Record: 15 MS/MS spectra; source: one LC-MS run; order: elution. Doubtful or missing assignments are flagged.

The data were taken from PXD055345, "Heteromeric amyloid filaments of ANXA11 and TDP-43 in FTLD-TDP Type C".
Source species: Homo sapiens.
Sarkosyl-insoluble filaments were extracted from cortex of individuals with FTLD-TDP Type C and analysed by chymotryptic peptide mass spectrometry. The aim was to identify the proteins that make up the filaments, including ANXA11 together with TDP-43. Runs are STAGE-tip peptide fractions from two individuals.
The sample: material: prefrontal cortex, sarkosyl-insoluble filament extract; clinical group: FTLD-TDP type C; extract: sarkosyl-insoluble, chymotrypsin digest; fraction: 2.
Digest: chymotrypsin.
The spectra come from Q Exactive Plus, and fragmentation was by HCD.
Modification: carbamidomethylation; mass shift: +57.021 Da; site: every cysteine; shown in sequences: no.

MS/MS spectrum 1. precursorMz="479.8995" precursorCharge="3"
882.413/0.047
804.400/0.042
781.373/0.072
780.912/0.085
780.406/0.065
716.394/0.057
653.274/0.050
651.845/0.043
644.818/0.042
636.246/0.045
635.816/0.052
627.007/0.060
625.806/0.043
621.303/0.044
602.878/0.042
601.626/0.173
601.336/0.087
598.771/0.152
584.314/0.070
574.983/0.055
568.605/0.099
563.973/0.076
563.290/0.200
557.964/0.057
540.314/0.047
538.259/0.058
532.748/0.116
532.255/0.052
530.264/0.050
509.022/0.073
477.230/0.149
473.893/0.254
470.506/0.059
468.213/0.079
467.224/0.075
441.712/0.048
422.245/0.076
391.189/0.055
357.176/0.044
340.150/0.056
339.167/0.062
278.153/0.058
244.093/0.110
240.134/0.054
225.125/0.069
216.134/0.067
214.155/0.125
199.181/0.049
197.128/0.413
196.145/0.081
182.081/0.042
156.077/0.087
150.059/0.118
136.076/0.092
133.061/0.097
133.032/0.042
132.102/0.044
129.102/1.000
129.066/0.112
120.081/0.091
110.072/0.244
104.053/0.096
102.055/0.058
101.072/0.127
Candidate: QIDQATKQCSKM
Probability correct: 0.99
Also possible: -
PTMs: only the fixed ones
Monoisotopic mass: 1436.6752 Da
Species: Homo sapiens
Neutral mass: 1436.677 Da
Peptide ends: one end was not made by the enzyme
Annotation: a1 (101.072), imm M (104.053), y1 (150.059), a2 (214.155), b2-17 (225.125), y2 (278.153), b3-18 (339.167), b3-17 (340.150), b3 (357.176), y6^2+ (391.189), y7^2+ (441.712), b4-18 (467.224), b4-17 (468.213), precursor-18^3+ (473.893), y8^2+ (477.230), y9-18^2+ (532.255), y9-17^2+ (532.748), b5-18 (538.259), y10^2+ (598.771), b11-18^2+ (635.816), y5-17 (636.246), b11^2+ (644.818), y5 (653.274), y6 (781.373), y7 (882.413)

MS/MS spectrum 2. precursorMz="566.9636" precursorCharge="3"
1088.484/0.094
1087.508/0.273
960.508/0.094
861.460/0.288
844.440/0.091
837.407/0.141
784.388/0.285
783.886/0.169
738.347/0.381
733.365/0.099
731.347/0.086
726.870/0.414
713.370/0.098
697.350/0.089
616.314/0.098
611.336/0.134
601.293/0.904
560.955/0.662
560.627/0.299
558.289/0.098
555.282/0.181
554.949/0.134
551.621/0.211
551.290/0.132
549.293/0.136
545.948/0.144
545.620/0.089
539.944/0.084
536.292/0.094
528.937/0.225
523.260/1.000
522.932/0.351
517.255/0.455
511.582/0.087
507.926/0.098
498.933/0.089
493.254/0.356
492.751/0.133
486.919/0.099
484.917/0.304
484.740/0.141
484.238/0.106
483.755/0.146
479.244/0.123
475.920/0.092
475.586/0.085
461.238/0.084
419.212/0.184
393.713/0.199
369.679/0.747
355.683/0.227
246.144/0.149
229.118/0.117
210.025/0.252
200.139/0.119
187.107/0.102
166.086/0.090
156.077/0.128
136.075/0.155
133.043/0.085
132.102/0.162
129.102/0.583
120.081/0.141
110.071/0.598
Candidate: RSEIDHVKKQCANL with an M+1 precursor
Probability correct: 0.99
Also possible: -
PTMs: only the fixed ones
Monoisotopic mass: 1696.8679 Da
Neutral mass: 1697.869 Da (M+1 peak)
Annotation: imm H (110.071), y1 (132.102), imm C(cam) (133.043), y2-17 (229.118), y2 (246.144), b6^2+ (369.679), b7^2+ (419.212), y9^2+ (549.293), precursor-18^3+ (560.627), precursor-17^3+ (560.955), b5 (601.293), b10^2+ (611.336), b12^2+ (726.870), y6 (733.365), b6 (738.347), b13^2+ (783.886), b13^2+ 13C (784.388), b7 (837.407), y7-17 (844.440), y7 (861.460)

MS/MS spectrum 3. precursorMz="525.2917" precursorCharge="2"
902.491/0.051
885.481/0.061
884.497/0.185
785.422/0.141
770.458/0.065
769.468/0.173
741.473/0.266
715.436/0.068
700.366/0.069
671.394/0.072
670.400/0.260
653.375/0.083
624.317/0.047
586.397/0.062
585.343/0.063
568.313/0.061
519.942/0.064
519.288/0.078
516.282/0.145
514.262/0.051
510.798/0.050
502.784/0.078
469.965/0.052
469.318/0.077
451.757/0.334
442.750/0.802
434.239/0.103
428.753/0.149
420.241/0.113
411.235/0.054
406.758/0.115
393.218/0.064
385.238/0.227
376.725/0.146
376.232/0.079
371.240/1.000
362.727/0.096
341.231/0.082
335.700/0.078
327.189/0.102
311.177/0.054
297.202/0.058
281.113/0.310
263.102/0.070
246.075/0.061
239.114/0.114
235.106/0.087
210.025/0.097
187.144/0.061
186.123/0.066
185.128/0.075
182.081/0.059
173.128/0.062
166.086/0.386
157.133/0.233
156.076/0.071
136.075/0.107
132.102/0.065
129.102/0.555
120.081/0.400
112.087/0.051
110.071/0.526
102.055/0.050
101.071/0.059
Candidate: ALRKSNVDF
Probability correct: 0.99
Also possible: -
PTMs: none
Monoisotopic mass: 1048.5665 Da
Species: Homo sapiens
Neutral mass: 1048.569 Da
Peptide ends: one end was not made by the enzyme
Annotation: imm R-17 (112.087), imm F (120.081), a2 (157.133), y1 (166.086), b2 (185.128), y2-18 (263.102), y2 (281.113), b6-17^2+ (327.189), b6^2+ (335.700), b3 (341.231), b7-18^2+ (376.232), b7-17^2+ (376.725), b7^2+ (385.238), b8-17^2+ (434.239), b8^2+ (442.750), b4 (469.318), precursor-18^2+ (516.282), b6-17 (653.375), b6 (670.400), a7 (741.473), b7 (769.468), b8 (884.497)

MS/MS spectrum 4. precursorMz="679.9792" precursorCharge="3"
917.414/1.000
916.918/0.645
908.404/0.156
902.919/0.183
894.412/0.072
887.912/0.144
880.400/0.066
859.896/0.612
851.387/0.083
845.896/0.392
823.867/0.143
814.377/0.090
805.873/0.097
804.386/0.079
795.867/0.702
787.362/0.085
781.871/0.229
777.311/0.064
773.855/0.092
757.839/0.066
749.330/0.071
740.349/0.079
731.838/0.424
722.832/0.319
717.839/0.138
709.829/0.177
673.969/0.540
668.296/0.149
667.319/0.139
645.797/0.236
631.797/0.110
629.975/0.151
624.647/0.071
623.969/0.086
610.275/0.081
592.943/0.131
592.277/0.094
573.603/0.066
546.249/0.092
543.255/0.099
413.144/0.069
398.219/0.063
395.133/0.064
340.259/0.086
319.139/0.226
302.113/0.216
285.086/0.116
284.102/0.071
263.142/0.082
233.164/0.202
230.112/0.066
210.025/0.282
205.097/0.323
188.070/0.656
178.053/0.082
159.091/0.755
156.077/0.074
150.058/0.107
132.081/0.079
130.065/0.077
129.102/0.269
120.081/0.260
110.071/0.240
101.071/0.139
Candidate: SSREGMEASRQAATQQNW with an M+1 precursor
Probability correct: 0.90
Also possible: -
PTMs: none
Monoisotopic mass: 2035.9130 Da
Species: Homo sapiens
Neutral mass: 2036.916 Da (M+1 peak)
Annotation: imm Q (101.071), imm W (159.091), y1 (205.097), int(TQ) (230.112), y2-17 (302.113), y2 (319.139), y9-17^2+ (543.255), b10^2+ (546.249), b11^2+ (610.275), b12^2+ (645.797), precursor-17^3+ (673.969), b14-18^2+ (722.832), b14^2+ (731.838), b15^2+ (795.867), b16-17^2+ (851.387), b16^2+ (859.896), b17-17^2+ (908.404), b17^2+ (916.918), b17^2+ 13C (917.414)

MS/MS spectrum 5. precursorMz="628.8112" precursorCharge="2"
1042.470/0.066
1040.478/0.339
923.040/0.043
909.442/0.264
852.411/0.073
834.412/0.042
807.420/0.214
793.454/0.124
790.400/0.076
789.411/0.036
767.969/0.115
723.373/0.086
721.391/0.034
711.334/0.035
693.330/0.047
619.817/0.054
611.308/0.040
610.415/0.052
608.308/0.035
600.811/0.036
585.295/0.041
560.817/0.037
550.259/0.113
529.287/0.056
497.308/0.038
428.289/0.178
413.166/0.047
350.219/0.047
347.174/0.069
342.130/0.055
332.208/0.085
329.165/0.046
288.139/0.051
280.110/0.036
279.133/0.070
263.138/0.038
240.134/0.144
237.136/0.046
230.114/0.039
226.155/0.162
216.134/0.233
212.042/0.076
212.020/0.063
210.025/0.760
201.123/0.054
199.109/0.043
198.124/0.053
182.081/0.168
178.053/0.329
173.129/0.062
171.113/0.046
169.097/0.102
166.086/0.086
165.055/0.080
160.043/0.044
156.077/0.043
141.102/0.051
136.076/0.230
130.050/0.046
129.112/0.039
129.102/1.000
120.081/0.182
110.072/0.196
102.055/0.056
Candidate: SKMGESSLRNF with an M+1 precursor
Probability correct: 0.99
Also possible: -
PTMs: none
Monoisotopic mass: 1254.6027 Da
Species: Homo sapiens
Neutral mass: 1255.608 Da (M+1 peak)
Annotation: imm E (102.055), imm F (120.081), imm R (129.112), y1 (166.086), b2-18 (198.124), b2-17 (199.109), b2 (216.134), b3-18 (329.165), b3 (347.174), y6 (723.373), y7-18 (834.412), y7 (852.411), y8 (909.442), y9 (1040.478)

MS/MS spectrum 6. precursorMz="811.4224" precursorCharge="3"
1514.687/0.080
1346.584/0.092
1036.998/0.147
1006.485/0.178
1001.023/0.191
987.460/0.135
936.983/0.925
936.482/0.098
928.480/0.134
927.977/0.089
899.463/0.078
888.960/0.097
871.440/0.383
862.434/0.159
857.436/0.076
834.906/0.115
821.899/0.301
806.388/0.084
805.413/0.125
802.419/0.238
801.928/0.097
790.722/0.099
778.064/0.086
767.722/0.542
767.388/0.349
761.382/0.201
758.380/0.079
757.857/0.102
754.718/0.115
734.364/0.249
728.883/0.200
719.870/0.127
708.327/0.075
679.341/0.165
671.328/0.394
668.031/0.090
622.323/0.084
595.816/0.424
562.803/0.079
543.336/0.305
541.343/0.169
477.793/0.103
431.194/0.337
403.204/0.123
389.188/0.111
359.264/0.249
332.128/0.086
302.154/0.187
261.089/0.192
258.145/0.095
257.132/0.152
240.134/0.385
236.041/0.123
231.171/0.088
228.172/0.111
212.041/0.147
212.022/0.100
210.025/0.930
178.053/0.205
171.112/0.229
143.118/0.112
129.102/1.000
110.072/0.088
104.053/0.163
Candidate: VAMEKPASTNSDDVRDEKVKVL with an M+1 precursor
Probability correct: 0.90
Also possible: -
PTMs: none
Monoisotopic mass: 2430.2424 Da
Species: Homo sapiens
Neutral mass: 2431.245 Da (M+1 peak)
Annotation: imm M (104.053), a2 (143.118), b2 (171.112), y2 (231.171), b3 (302.154), int(AME) (332.128), y3 (359.264), b4 (431.194), y9^2+ (543.336), y21^3+ (778.064), precursor-17^3+ (805.413), y17-18^2+ (927.977), y17-18^2+ 13C (928.480), y17^2+ (936.983), b18^2+ (987.460), y18^2+ (1001.023), b19^2+ (1036.998), b13 (1346.584)

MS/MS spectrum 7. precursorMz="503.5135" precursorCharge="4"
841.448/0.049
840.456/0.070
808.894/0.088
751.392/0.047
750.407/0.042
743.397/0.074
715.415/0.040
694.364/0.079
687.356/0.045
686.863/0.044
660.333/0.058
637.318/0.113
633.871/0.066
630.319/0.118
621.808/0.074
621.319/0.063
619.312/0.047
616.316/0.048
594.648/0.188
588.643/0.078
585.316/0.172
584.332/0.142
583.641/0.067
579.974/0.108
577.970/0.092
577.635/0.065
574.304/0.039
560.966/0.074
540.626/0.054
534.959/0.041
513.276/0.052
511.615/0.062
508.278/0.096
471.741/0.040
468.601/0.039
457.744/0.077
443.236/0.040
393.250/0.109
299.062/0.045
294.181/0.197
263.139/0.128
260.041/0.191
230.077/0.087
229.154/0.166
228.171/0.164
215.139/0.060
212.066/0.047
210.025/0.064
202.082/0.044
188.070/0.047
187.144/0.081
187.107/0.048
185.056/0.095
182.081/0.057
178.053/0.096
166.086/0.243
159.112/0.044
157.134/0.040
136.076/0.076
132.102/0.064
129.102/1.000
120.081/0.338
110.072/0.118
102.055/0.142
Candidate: DNTGRGKSKSVELEDVKF with an M+2 precursor
Probability correct: 0.90
Also possible: -
PTMs: none
Monoisotopic mass: 2008.0225 Da
Species: Homo sapiens
Neutral mass: 2010.025 Da (M+2 peak)
Annotation: imm E (102.055), imm F (120.081), y1 (166.086), a2 (202.082), b2-18 (212.066), b2 (230.077), y2 (294.181), y3 (393.250), y4 (508.278), y5-18 (619.312), b12-18^2+ (621.319), b12-17^2+ (621.808), b12^2+ (630.319), y5 (637.318), b13^2+ (686.863), y6 (750.407), b14^2+ (751.392), b15^2+ (808.894)

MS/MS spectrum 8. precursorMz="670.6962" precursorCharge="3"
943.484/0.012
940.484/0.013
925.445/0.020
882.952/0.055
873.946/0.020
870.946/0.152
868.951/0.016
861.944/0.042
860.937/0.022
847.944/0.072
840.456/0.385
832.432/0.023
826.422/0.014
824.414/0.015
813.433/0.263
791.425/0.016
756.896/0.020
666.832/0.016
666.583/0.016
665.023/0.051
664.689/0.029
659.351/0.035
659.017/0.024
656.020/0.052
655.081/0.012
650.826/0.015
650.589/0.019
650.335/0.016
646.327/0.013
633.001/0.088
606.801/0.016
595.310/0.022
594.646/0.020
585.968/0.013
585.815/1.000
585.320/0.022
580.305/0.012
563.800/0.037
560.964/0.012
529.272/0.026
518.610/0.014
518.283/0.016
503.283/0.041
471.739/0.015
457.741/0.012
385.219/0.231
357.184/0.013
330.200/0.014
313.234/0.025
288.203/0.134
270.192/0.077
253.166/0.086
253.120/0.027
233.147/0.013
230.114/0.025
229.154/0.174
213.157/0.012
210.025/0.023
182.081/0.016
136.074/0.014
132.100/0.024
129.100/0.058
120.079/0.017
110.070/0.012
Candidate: LRN[Deamidated]GALVDARAREEQTPL
Probability correct: 0.90
Also possible: -
PTMs: deamidation on N3
Monoisotopic mass: 2009.0654 Da
Species: Homo sapiens
Neutral mass: 2009.067 Da
Annotation: y1 (132.100), int(LV) (213.157), y2 (229.154), int(QT) (230.114), b2-17 (253.166), b2 (270.192), y3 (330.200), b3 (385.219), y10^2+ (585.815), y17^3+ (633.001), precursor-18^3+ (664.689), precursor-17^3+ (665.023), y15^2+ (813.433), b15-17^2+ (832.432), b8 (840.456), y16-18^2+ (861.944), y16^2+ (870.946), b16-17^2+ (882.952), y17-17^2+ (940.484), y8 (943.484)

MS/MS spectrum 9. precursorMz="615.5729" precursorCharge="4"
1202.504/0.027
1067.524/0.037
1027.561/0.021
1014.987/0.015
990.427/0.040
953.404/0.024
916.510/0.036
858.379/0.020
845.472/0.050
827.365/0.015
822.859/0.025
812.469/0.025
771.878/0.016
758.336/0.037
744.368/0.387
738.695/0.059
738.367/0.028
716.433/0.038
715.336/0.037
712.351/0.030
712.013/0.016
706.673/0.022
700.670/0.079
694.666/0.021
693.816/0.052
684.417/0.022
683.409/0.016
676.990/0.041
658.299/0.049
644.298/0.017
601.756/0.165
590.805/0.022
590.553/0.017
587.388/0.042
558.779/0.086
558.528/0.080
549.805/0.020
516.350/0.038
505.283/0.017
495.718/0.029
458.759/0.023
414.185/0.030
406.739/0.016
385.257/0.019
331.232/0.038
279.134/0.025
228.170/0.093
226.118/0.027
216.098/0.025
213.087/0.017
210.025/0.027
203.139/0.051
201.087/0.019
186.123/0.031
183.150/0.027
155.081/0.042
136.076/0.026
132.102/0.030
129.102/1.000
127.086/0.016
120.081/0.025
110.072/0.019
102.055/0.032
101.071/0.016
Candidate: VKPGAENSRDYPDLAEEAGKKAL with an M+1 precursor
Probability correct: 0.99
Also possible: -
PTMs: none
Monoisotopic mass: 2457.2500 Da
Species: Homo sapiens
Neutral mass: 2458.262 Da (M+1 peak)
Annotation: imm E (102.055), y1 (132.102), imm Y (136.076), y2 (203.139), int(PGA) (226.118), b2 (228.170), y3 (331.232), int(AGKK) (385.257), y9^2+ (458.759), y5 (516.350), y21^4+ (558.528), y21^4+ 13C (558.779), y6 (587.388), y22^4+ (590.553), y22^4+ 13C (590.805), y20^3+ (712.013), y20^3+ 13C (712.351), b13^2+ (715.336), y7 (716.433), y21^3+ (744.368), b14^2+ (771.878), y8 (845.472), y9 (916.510), y20^2+ (1067.524)

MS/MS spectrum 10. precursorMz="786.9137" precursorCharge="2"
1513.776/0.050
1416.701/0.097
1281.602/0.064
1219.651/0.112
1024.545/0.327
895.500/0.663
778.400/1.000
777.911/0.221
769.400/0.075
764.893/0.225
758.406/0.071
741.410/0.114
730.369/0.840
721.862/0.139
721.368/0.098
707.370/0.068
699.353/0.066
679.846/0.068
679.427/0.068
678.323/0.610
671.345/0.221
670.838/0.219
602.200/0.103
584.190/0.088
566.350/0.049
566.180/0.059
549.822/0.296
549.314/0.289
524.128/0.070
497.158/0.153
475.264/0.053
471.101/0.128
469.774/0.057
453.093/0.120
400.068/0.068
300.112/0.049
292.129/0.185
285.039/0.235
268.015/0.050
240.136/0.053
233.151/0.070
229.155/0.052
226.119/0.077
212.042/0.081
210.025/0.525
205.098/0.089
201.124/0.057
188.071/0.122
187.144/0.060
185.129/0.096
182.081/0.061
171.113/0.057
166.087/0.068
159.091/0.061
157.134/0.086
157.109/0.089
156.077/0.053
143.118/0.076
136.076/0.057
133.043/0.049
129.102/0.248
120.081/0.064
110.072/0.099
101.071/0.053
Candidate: RAAGPLLTDECRTL
Probability correct: 0.99
Also possible: -
PTMs: only the fixed ones
Monoisotopic mass: 1571.8090 Da
Species: Homo sapiens
Neutral mass: 1571.813 Da
Peptide ends: one end was not made by the enzyme
Annotation: imm C(cam) (133.043), int(AGP) (226.119), y2 (233.151), b6-17 (549.314), b6 (566.350), b12^2+ (670.838), b12^2+ 13C (671.345), y5 (678.323), b7 (679.427), b13^2+ (721.368), precursor-18^2+ (777.911), precursor-17^2+ (778.400), b9 (895.500), b10 (1024.545), y13 (1416.701)

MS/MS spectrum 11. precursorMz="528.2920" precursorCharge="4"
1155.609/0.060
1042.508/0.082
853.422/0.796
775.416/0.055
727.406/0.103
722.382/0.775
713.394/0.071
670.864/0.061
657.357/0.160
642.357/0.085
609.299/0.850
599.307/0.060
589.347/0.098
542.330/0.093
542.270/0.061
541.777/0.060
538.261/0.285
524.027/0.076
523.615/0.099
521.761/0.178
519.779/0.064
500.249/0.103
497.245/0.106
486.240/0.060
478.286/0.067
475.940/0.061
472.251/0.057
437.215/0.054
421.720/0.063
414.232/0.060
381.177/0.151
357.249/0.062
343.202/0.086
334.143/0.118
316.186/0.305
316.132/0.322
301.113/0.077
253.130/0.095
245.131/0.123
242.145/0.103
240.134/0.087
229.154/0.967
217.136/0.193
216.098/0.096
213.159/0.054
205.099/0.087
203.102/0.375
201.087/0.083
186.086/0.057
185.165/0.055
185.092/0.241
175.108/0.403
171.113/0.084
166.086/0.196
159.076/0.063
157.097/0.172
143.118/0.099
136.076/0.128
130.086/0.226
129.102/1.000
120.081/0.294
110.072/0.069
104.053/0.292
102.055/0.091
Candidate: DKRIEAEEAIKGLN[Deamidated]GQKPL
Probability correct: 0.98
Also possible: -
PTMs: deamidation on N14
Monoisotopic mass: 2109.1430 Da
Species: Homo sapiens
Neutral mass: 2109.139 Da
Annotation: imm E (102.055), y2 (229.154), int(N[Deamidated]GQ) (301.113), y3 (357.249), y8^2+ (414.232), b7^2+ (421.720), y9^2+ (478.286), b8^2+ (486.240), b9^2+ (521.761), b14^3+ (523.615), y5 (542.330), b5 (642.357), y6 (657.357), b12^2+ (670.864), b6 (713.394), b13^2+ (727.406), b9 (1042.508), b10 (1155.609)

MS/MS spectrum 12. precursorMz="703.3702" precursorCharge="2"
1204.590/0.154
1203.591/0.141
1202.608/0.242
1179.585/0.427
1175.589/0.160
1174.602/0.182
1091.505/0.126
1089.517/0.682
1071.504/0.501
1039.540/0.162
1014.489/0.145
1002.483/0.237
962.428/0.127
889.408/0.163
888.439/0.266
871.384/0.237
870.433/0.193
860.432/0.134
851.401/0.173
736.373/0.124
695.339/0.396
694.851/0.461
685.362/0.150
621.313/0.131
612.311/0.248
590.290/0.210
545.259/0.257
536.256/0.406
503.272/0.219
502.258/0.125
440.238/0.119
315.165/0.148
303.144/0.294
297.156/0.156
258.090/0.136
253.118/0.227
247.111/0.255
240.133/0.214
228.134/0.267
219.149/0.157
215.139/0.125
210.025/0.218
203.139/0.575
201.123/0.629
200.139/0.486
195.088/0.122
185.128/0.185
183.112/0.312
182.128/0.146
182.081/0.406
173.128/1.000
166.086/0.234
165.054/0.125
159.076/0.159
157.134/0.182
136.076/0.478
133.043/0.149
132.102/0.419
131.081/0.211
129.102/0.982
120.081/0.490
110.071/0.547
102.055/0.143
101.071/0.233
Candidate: TVESRDSLNSIAL with an M+1 precursor
Probability correct: 0.99
Also possible: -
PTMs: none
Monoisotopic mass: 1403.7256 Da
Species: Homo sapiens
Neutral mass: 1404.726 Da (M+1 peak)
Annotation: imm E (102.055), y1 (132.102), a2 (173.128), b2-18 (183.112), y2-18 (185.128), b2 (201.123), y2 (203.139), int(SLN-18) (297.156), int(SLN) (315.165), b10-18^2+ (536.256), b10^2+ (545.259), b8-18 (870.433), b8 (888.439), b9 (1002.483), b10-18 (1071.504), b10 (1089.517), a11 (1174.602), b11 (1202.608)

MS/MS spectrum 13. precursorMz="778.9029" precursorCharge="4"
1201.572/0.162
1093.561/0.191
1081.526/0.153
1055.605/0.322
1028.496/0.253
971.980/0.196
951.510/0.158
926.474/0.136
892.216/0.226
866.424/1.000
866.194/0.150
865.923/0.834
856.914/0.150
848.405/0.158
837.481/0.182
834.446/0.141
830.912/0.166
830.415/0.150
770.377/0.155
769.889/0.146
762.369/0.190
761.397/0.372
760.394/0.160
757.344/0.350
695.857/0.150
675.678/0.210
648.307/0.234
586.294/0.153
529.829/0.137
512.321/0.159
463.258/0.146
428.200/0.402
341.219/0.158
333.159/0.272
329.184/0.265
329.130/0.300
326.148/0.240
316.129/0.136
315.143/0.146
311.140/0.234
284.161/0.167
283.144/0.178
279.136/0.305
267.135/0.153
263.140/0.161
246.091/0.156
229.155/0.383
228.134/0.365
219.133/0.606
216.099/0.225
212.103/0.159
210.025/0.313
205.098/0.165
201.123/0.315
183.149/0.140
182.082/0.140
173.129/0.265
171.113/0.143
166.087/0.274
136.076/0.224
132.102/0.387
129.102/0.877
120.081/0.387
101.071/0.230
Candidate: SNKKPNTVSTSHSGSFAPNNPDLAKAAGISL with an M+2 precursor
Probability correct: 0.60
Also possible: -
Neutral mass: 3111.582 Da (M+2 peak)
Annotation: imm F (120.081), y1 (132.102), y2-18 (201.123), y2 (219.133), int(TSH) (326.148), int(AGIS) (329.184), y17-18^2+ (834.446), b17-18^2+ (856.914), b17^2+ (865.923), b17^2+ 13C (866.424), b20^2+ (1028.496), y11 (1055.605)

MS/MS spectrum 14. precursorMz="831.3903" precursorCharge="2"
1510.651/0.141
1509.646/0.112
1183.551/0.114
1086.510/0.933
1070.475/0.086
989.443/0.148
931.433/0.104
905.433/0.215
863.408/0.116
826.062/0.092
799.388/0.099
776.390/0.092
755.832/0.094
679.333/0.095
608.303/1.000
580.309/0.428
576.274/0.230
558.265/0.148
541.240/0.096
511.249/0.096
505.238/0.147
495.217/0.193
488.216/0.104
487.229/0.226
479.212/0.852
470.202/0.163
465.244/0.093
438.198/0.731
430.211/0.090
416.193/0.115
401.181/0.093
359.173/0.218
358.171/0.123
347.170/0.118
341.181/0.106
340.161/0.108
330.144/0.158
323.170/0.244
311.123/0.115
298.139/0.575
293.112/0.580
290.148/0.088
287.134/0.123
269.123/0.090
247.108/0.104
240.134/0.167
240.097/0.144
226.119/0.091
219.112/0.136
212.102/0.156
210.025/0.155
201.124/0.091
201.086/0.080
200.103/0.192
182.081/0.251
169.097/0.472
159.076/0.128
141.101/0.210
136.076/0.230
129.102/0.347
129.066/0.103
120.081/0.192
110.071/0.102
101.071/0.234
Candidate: ASAQFAPPQN[Deamidated]GIPAEY
Probability correct: 0.95
Also possible: -
PTMs: deamidation on N10
Monoisotopic mass: 1660.7733 Da
Species: Homo sapiens
Neutral mass: 1660.766 Da
Annotation: imm Q (101.071), imm F (120.081), imm Y (136.076), b2 (159.076), y1 (182.081), b3-18 (212.102), int(SAQ-18) (269.123), int(SAQ) (287.134), y2-18 (293.112), int(PAE) (298.139), y2 (311.123), int(PPQ) (323.170), b4-18 (340.161), int(AQF) (347.170), b4 (358.171), int(PPQN[Deamidated]) (438.198), y4 (479.212), b5-18 (487.229), b5-17 (488.216), int(PPQN[Deamidated]G) (495.217), b5 (505.238), int(PQN[Deamidated]GI) (511.249), b6-18 (558.265), b6 (576.274), int(PPQN[Deamidated]GI) (608.303), y9 (989.443), b11 (1070.475), y10 (1086.510), b12 (1183.551)

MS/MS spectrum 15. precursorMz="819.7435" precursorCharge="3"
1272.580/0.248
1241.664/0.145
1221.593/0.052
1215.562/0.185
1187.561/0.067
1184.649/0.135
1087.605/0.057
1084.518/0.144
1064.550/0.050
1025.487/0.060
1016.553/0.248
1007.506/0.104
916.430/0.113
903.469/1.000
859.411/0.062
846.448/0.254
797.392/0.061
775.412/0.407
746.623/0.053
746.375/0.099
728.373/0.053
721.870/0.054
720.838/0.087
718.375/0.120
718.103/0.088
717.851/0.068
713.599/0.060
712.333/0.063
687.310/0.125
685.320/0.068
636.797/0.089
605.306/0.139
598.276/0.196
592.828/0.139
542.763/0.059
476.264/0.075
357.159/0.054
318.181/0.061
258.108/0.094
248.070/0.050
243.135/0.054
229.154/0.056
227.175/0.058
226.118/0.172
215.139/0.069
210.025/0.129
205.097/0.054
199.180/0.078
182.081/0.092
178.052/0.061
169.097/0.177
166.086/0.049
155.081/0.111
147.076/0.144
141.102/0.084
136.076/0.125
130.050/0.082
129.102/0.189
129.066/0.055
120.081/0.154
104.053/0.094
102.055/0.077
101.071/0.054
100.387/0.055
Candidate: TLTISGESPKAGPAEEGPSGPMEVL with an M+3 precursor
Probability correct: 0.45
Also possible: -
Neutral mass: 2456.209 Da (M+3 peak)
Annotation: imm E (102.055), imm M (104.053), b2 (215.139), y12 (1215.562)